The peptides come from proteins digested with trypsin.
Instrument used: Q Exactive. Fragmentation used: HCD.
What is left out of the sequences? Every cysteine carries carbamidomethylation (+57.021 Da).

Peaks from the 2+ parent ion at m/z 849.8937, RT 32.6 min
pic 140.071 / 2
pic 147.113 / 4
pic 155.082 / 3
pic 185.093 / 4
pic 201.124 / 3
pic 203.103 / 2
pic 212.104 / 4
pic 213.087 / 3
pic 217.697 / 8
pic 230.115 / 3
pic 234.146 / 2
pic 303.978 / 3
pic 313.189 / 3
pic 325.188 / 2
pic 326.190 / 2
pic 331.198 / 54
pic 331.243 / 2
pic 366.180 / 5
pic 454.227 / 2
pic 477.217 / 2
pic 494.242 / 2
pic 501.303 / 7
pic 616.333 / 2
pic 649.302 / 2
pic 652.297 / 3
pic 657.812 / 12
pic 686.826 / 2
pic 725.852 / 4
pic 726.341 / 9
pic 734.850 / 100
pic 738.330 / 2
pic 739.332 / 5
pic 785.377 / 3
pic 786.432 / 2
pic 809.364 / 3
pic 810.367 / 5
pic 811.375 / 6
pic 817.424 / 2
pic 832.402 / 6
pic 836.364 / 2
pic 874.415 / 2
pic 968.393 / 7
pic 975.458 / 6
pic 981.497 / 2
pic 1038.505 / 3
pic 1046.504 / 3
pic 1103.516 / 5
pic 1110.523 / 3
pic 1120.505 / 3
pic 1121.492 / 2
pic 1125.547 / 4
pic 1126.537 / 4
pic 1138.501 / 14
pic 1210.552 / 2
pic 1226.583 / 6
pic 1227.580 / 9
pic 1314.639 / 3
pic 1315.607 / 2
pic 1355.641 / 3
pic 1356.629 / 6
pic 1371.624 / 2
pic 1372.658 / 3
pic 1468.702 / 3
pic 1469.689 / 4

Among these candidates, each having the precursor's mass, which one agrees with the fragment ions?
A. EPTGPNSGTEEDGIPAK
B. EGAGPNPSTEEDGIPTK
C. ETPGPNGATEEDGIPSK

Candidate C.

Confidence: very strong
Ions assigned: 147.113 = y(1), 155.082 = internal PG, 185.093 = internal PS, 203.103 = a(2), 212.104 = internal PN, 213.087 = b(2)-H2O, 230.115 = internal GAT, 234.146 = y(2), 313.189 = y(3)-H2O, 331.198 = y(3), 366.180 = internal PGPN, 501.303 = y(5), 616.333 = y(6), 649.302 = y(13)-NH3^2+, 657.812 = y(13)^2+, 725.852 = y(15)-H2O^2+, 726.341 = y(15)-NH3^2+, 734.850 = y(15)^2+, 785.377 = y(16)^2+, 874.415 = y(8), 975.458 = y(9), 1046.504 = y(10), 1103.516 = y(11), 1314.639 = y(13), 1371.624 = y(14), 1468.702 = y(15)